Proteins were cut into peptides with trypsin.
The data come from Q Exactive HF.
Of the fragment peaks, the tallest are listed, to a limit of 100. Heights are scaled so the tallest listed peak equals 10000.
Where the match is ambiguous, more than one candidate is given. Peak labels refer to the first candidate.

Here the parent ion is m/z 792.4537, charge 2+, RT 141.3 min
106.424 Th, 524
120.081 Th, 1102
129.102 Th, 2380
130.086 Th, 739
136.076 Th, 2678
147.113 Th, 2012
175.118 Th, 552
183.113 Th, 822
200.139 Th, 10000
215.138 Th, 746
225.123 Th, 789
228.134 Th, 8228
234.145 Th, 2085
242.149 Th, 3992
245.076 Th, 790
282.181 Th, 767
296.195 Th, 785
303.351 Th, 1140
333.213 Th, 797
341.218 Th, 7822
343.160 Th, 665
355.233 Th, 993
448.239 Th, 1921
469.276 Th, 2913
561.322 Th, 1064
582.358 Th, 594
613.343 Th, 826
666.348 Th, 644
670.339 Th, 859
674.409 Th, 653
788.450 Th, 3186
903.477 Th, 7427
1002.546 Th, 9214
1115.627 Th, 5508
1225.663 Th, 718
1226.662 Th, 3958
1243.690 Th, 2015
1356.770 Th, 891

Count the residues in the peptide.
Peptide length = 14 residues.

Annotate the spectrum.
y1 +K = 147.113 | y2 +S = 234.145 | y3 +V = 333.213 | y4 +D = 448.239 | y5 +L = 561.322 | y6 +I = 674.409 | y7 +N = 788.450 | y8 +N[+0.9840] = 903.477 | y9 +V = 1002.546 | y10 +I = 1115.627 | y11 +Q = 1243.690 | y12 +L = 1356.770 | b2 +NL = 228.134 | b3 +L = 341.218 | b4 +Q = 469.276 | b5 +I = 582.358 | y1-H2O = 129.102 | y1-NH3 = 130.086 | y11-NH3 = 1226.662 | y11-H2O²⁺ = 613.343 | a2 = 200.139 | int LQ = 242.149 | int N[+0.9840]NI = 343.160 | int LLQ = 355.233

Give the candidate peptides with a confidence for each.
NLLQIVN[+0.9840]NILDVSK - 0.95

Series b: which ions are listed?
b2, b3, b4 and b5.

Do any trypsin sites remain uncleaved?
Count: 0.

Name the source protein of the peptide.
Sensory/regulatory protein RpfC (NAMH_1274, B9L5M9, Nautilia profundicola), residues 442 to 455.

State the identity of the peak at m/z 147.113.
m/z 147.113, ion y1, the last residue (K), charge 1+.